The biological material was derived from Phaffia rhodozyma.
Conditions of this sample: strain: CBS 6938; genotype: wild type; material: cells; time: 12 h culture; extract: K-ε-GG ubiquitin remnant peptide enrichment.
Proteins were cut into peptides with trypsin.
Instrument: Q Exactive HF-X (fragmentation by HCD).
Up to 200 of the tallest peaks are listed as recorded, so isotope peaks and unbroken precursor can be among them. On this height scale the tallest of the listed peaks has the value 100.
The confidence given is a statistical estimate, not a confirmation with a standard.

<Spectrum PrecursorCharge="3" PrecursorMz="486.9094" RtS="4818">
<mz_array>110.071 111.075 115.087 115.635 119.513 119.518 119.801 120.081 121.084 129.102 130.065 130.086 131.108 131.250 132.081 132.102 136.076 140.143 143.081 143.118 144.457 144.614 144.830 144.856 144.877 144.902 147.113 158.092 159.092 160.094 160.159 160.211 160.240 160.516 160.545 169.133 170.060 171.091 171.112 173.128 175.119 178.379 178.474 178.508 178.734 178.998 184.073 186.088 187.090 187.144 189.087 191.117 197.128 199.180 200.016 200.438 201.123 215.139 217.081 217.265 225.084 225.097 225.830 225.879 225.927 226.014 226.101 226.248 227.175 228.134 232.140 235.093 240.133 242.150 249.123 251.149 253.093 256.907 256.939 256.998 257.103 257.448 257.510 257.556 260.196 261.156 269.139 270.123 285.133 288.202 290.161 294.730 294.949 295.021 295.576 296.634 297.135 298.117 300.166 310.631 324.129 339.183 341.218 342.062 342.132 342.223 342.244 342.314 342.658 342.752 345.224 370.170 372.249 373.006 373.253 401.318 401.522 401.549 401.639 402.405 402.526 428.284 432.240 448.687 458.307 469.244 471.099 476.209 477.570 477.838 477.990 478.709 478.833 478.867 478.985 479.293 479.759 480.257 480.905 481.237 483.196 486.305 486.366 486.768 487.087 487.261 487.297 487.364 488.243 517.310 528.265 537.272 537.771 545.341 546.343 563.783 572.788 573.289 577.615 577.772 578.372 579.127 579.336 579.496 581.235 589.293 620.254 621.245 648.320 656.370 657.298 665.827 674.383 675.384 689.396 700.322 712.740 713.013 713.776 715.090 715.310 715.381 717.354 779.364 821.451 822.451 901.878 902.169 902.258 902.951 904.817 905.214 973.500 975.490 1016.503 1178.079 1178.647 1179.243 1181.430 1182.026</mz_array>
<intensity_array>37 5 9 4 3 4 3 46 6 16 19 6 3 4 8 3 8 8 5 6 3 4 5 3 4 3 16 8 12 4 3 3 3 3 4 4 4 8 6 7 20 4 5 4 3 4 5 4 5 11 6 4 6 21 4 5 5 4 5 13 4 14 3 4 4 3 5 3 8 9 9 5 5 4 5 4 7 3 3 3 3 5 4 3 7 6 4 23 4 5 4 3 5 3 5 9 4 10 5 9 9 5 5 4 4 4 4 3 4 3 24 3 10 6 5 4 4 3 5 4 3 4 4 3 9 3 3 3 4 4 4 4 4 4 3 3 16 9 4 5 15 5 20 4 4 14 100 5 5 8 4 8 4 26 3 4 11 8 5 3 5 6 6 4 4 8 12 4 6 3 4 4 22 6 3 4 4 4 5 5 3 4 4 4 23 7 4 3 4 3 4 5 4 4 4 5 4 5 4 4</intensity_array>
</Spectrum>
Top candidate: QWADHFESLGIR
Match confidence: confident
Modifications: none
Formula: C66H95N19O19
Calculated monoisotopic mass: 1457.7052 Da
Error: +0.8 ppm
Matched intensity: 30%
Bonds covered: 11 of 11
Protein match: Predicted GTP-binding protein MMR1 (A0A0F7SID2)
Location: 233-244
Taxon: Phaffia rhodozyma
Neutral mass: 1457.706 Da
Peak annotations: [(175.12, "y1"), (288.20, "y2"), (345.22, "y3"), (458.31, "y4"), (545.34, "y5"), (674.38, "y6"), (821.45, "y7"), (479.76, "y8++"), (537.27, "y9++"), (572.79, "y10++"), (665.83, "y11++"), (158.09, "y1-NH3"), (656.37, "y6-H2O"), (528.27, "y9-H2O++"), (563.78, "y10-H2O++"), (298.12, "b2-NH3"), (483.20, "b4-H2O"), (620.25, "b5-H2O"), (621.25, "b5-NH3"), (310.63, "b5-H2O++"), (448.69, "b7-H2O++"), (480.91, "prec-H2O+++"), (481.24, "prec-NH3+++"), (324.13, "int. ADH"), (110.07, "H immonium"), (120.08, "F immonium"), (159.09, "W immonium"), (111.08, "H immonium iso1"), (121.08, "F immonium iso1"), (160.09, "W immonium iso1"), (480.26, "y8++ iso1"), (537.77, "y9++ iso1"), (546.34, "y5 iso1"), (573.29, "y10++ iso1"), (675.38, "y6 iso1"), (822.45, "y7 iso1")]